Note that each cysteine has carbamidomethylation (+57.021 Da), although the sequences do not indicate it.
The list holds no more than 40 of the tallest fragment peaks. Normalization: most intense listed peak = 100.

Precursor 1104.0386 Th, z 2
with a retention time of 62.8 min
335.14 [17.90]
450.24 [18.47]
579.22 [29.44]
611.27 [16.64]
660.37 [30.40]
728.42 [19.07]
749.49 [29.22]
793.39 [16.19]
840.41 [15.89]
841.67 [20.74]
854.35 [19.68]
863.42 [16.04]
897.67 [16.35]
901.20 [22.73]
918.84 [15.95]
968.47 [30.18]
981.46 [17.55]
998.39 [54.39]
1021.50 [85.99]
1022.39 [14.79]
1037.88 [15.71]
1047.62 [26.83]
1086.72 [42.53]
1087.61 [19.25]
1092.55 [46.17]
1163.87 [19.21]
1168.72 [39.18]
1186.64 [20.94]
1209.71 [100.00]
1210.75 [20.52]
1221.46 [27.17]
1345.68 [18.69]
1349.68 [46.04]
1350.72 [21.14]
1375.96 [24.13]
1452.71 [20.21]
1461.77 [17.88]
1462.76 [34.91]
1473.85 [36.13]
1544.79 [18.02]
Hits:
1) TVISSGSILGAEAPMTIEN(deam)CR (confidence 90%)
Mods: deamidation on N19; Matched intensity: 42%; Bond coverage: 9 of 20; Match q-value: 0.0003; From protein: UDP-N-acetylglucosamine pyrophosphorylase (L860_05070, A0A9X5LTN2); Protein positions: 54-74; Species: Cutibacterium granulosum; Neutral mass: 2206.063 Da; Order not fixed by the main ion series: T1-I8, G10-A11, P14-M15, T16-I17, C20-R21
Ion assignments: {"y(2)": 335.14, "y(3)": 450.24, "y(4)": 579.22, "y(10)++": 611.27, "b(8)-NH3": 728.42, "y(6)": 793.39, "b(9)-H2O": 840.41, "y(8)": 1021.50, "y(8) M+1": 1022.39, "y(9)": 1092.55, "b(13)-H2O": 1168.72, "b(13)": 1186.64, "y(10)": 1221.46, "y(12)": 1349.68, "y(12) M+1": 1350.72, "y(13)": 1462.76}

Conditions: Sample source (organism): Cutibacterium granulosum DSM 20700. Cleaved with trypsin. Acquisition details: instrument Orbitrap Fusion Lumos, fragmentation CID. The fragment scans are low resolution (about ±0.5 m/z).